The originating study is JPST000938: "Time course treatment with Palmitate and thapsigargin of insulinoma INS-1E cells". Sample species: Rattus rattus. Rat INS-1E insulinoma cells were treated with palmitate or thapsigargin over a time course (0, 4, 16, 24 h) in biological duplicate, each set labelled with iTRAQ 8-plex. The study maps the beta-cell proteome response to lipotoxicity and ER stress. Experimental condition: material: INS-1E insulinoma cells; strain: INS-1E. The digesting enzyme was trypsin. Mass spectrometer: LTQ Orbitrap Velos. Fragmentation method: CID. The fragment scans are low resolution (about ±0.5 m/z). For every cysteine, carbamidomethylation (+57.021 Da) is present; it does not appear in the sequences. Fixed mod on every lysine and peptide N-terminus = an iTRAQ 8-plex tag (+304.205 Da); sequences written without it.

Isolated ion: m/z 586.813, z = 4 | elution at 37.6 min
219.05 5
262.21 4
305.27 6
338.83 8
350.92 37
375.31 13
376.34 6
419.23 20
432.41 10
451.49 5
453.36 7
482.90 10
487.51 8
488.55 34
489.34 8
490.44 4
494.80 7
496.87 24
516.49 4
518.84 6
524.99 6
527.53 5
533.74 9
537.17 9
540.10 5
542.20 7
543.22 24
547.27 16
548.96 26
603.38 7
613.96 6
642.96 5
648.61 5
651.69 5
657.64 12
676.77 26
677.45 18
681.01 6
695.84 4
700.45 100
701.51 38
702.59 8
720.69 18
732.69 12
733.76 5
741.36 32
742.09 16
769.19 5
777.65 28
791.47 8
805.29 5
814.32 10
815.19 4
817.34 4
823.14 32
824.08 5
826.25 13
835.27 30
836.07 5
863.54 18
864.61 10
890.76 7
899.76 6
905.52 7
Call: NQEDNSGKYPDIISR (almost certain, 99%)
Modified residues: only the fixed ones | Theoretical neutral mass: 2343.2280 Da | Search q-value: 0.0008 | Protein: DNA ligase 1 (Lig1, Q9JHY8) | Observed mass: 2343.223 Da
Labelled peaks:
219.05 5 none
262.21 4 y2
305.27 6 none
338.83 8 none
350.92 37 y6^2+
375.31 13 y3
376.34 6 none
419.23 20 b1
432.41 10 y7^2+
451.49 5 none
453.36 7 none
482.90 10 none
487.51 8 none
488.55 34 y4
489.34 8 none
490.44 4 none
494.80 7 none
496.87 24 none
516.49 4 none
518.84 6 none
524.99 6 none
527.53 5 none
533.74 9 none
537.17 9 none
540.10 5 none
542.20 7 none
543.22 24 none
547.27 16 b2
548.96 26 none
603.38 7 y5
613.96 6 none
642.96 5 none
648.61 5 none
651.69 5 none
657.64 12 none
676.77 26 none
677.45 18 none
681.01 6 none
695.84 4 none
700.45 100 y6
701.51 38 y6 isotope
702.59 8 none
720.69 18 y10^2+
732.69 12 b8-18^2+
733.76 5 none
741.36 32 b8^2+
742.09 16 none
769.19 5 none
777.65 28 y11^2+
791.47 8 b4
805.29 5 none
814.32 10 none
815.19 4 none
817.34 4 none
823.14 32 b9^2+
824.08 5 none
826.25 13 y12-18^2+
835.27 30 y12^2+
836.07 5 none
863.54 18 y7
864.61 10 y7 isotope
890.76 7 none
899.76 6 y13^2+
905.52 7 b5